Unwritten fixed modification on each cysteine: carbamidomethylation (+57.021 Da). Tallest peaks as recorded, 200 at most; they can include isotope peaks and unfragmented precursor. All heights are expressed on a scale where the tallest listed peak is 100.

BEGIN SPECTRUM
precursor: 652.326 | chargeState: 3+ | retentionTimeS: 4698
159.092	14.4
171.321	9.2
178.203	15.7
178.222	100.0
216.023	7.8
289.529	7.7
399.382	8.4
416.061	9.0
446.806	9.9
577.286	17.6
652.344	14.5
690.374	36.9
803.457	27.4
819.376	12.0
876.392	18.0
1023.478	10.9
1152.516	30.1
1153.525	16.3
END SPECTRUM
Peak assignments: 577.286 (y3 +CK(gg)R) | 690.374 (y4 +I) | 803.457 (y5 +I) | 819.376 (b6) | 876.392 (b7 +G) | 1023.478 (b8 +F) | 1152.516 (b9 +E) | 159.092 (W immonium) | 1153.525 (b9 isotope)
Putative IDs:
- VRDFWDGFEIICK(gg)R | 0.90
Modified residues: a diglycine remnant of ubiquitin on K13
Chemical formula: C88H131N25O24S
Monoisotopic mass: 1953.9520 Da
Matched intensity: 50%
Backbone bonds with an ion: 6 of 13
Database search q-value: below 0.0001
Source protein: Lysine-specific demethylase 3B (KDM3B, Q7LBC6)
Measured neutral mass: 1953.956 Da
Residues the ladder does not order: V1-D6, C12-R14

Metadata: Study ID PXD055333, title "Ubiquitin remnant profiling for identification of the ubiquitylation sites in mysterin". Sample source (organism): Homo sapiens. The digest was prepared with trypsin. Mass spectrometer: Orbitrap Fusion Lumos. Fragmentation method: HCD.